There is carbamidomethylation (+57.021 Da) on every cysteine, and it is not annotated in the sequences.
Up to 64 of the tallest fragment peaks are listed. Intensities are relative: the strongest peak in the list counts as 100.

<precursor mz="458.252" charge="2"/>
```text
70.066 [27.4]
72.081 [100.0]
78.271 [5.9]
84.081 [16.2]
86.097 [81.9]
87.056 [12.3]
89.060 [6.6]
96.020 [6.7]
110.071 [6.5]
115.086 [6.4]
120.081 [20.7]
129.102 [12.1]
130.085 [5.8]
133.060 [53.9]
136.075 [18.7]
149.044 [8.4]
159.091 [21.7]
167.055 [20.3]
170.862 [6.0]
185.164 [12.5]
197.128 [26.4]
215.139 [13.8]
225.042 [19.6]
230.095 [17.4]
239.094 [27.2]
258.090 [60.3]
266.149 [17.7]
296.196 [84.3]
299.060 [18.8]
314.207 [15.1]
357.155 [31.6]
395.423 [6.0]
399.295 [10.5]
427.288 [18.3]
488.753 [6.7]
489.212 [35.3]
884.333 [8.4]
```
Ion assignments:
ion	m/z
P immonium	70.066
V immonium	72.081
L/I immonium	86.097
N immonium	87.056
y1	133.060
b2-H2O	197.128
b2	215.139
int. PC-CO	230.095
int. PC	258.090
b3-H2O	296.196
b3	314.207
int. PCV	357.155
a4	399.295
b4	427.288
y4	489.212
Interpretation: LTVIPCVN
Reliability: good
Could also be: none close
Monoisotopic mass: 914.4895 Da
Intensity explained: 68%
Protein's organism: Flavobacterium johnsoniae
Neutral mass: 914.489 Da
Cleavage: one end was not made by the enzyme
Order taken from the database: L1-T2, P5-V7

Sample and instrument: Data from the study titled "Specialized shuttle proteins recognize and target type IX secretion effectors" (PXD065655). Sample from Flavobacterium johnsoniae. Sample details: strain: CJ1827 (streptomycin-resistant derivative of ATCC 17061); material: cell lysate; medium: Casitone Yeast Extract (CYE); extract: anti-GFP co-immunoprecipitation after DSSO cross-linking. Protein cleavage by trypsin. The instrument used was Q Exactive Plus. The peak lists were processed by MaxQuant, which moves fragments of known charge to their 1+ m/z.